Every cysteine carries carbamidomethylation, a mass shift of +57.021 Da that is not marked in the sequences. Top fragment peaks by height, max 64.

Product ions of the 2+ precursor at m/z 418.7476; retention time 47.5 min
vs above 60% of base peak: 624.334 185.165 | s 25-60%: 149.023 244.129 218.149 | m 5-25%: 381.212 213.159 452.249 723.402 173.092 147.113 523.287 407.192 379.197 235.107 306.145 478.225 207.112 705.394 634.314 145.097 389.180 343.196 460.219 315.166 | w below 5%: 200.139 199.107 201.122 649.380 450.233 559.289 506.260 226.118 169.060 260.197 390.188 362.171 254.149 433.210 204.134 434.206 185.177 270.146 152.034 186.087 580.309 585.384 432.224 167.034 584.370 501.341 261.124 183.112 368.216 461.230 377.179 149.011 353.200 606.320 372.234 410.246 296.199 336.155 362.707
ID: IVTAAYAK
Match probability: 0.99
Mods: none
Chemical formula: C39H65N9O11
Theoretical neutral mass: 835.4804 Da
Mass error: +0.3 ppm
Bonds covered: 7 of 7
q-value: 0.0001
From protein: Pilus assembly protein (B9G79_17715, A0A1Z3NCW1)
Organism: Bdellovibrio bacteriovorus
Observed mass: 835.481 Da
Labelled peaks:
internal TA-CO	145.097
y1	147.113
internal TA	173.092
a2	185.165
y2-H2O	200.139
y2-NH3	201.122
internal AY-CO	207.112
b2	213.159
y2	218.149
internal TAA-H2O	226.118
internal AY	235.107
internal TAA	244.129
b3-H2O	296.199
internal AAY	306.145
internal VTAA	343.196
y7-H2O 2+	353.200
internal AAYA	377.179
y3	381.212
internal TAAY	407.192
y4	452.249
y5-NH3	506.260
y5	523.287
y6-H2O	606.320
y6	624.334
y7-H2O	705.394
y7	723.402

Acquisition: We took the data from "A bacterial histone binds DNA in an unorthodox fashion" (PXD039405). Digestion of the proteins employed trypsin. Peptides were fragmented with HCD.